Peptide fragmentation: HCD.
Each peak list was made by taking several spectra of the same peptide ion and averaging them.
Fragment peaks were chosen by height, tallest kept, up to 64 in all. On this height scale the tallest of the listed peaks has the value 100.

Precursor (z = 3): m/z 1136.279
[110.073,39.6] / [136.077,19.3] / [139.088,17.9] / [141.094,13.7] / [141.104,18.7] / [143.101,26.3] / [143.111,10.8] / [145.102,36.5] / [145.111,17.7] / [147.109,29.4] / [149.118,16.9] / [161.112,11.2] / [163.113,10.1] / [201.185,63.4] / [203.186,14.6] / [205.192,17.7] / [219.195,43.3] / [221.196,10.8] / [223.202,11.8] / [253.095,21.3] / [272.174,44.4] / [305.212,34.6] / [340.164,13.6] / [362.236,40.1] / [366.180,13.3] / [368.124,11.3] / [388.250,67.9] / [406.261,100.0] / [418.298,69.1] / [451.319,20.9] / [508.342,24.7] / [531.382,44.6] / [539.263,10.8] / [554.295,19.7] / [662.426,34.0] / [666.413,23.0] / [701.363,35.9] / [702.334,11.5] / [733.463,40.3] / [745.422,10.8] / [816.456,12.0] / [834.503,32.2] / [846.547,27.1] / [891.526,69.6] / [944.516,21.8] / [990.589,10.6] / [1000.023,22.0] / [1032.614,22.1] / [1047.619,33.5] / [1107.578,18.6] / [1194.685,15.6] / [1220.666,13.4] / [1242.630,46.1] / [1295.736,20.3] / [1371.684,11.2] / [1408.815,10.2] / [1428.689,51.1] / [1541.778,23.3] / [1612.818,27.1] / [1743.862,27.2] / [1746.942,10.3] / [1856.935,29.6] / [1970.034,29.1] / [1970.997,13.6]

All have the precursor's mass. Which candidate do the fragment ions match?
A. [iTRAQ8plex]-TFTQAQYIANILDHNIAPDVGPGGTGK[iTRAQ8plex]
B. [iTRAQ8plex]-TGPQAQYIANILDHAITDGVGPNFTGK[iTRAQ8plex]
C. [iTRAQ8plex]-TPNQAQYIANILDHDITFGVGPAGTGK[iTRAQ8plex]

Which one? C, [iTRAQ8plex]-TPNQAQYIANILDHDITFGVGPAGTGK[iTRAQ8plex].

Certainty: very strong, 99%
Fragment matches: y1 at 451.319, y2 at 508.342, y4 at 666.413, y6 at 834.503, y7 at 891.526, y8 at 990.589, y9 at 1047.619, y10 at 1194.685, y11 at 1295.736, y12 at 1408.815, b1 at 406.261, b4 at 745.422, b5 at 816.456, b6 at 944.516, b7 at 1107.578, b8 at 1220.666, b13 at 1746.942, b15++ at 1000.023, int PNQ at 340.164, int LDH at 366.180, int DHD at 368.124, int PNQAQ at 539.263, int PNQAQY at 702.334, imm H at 110.073, imm Y at 136.077, intact tag at 305.212